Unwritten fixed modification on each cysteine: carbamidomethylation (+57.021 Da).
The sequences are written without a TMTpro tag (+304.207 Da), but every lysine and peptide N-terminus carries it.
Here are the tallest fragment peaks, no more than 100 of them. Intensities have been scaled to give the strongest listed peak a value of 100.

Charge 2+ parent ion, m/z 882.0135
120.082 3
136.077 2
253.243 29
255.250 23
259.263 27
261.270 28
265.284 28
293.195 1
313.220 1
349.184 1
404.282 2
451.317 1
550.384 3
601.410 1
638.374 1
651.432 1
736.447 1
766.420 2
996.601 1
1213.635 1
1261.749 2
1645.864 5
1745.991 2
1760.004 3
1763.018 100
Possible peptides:
1. VSFELFADKV: probable, 90%
Precursor mass error: -2.1 ppm
Share of listed intensity explained: 42%
Bonds covered: 5 of 9
Precursor neutral mass: 1762.012 Da
Stretches of unproven order: S2-F3, L5-F6, A7-D8, K9-V10
Assigned peaks: precursor = 1763.018 | y2 = 550.384 | immonium F = 120.082 | b1 = 404.282 | y6 = 996.601 | b3 = 638.374 | y4 = 736.447 | b8 = 1213.635

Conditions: Sampled organism(s): Cricetulus griseus. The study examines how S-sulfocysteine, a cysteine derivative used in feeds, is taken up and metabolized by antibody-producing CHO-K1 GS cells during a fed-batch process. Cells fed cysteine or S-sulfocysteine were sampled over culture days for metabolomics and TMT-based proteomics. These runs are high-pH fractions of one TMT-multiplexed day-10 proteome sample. Recorded for this sample: run type: fraction series; strain: CHO-K1 GS; material: cells; extract: tryptic peptides, high pH reversed-phase fraction; fraction: fraction 3. The proteins underwent trypsin digestion. Recorded on timsTOF Pro.